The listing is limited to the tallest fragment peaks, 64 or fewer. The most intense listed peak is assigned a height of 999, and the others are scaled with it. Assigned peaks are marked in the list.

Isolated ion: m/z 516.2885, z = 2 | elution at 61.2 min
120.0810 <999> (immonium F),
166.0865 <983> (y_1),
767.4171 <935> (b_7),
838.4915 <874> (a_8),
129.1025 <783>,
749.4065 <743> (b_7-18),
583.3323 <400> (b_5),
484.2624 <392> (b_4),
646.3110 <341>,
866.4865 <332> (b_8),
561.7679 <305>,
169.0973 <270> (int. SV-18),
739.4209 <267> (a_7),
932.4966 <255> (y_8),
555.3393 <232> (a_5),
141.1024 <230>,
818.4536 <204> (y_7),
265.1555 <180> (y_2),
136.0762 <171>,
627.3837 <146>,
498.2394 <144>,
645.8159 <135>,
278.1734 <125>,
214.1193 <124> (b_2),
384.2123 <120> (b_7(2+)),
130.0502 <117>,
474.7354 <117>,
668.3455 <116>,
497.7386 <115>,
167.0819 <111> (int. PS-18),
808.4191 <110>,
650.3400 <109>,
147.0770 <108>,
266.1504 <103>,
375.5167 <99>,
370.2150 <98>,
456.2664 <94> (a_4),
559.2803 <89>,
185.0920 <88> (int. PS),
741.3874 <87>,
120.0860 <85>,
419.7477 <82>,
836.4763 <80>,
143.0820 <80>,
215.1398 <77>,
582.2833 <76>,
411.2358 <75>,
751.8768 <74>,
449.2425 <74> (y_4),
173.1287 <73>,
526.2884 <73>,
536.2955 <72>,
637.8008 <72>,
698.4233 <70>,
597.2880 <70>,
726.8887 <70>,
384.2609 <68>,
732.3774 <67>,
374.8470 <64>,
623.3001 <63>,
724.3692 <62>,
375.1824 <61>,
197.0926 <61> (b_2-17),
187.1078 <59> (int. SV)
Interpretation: VNNRVPSVF
Certainty: good, 90%
Runners-up: none
Elemental formula: C46H74N14O13; Theoretical neutral mass: 1030.5560 Da; Mass error: +6.3 ppm; Share of listed intensity explained: 60%; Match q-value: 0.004; Protein: Small ribosomal subunit protein uS4 (LOC113502023, A0A7E5WFJ6); Protein positions: 2-10; Neutral mass: 1030.562 Da; Order not shown by the fragments: N3-R4, P6-S7

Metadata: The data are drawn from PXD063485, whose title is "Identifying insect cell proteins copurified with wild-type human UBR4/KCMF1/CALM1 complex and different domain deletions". Sample from Trichoplusia ni. Experimental condition: strain: High Five cells; material: purified recombinant human UBR4/KCMF1/CALM1 complex with copurified insect proteins; extract: HisTrap affinity and size-exclusion purification. Protease used: Asp-N. The fragmentation method was HCD, and the measurements were made on Orbitrap Exploris 480.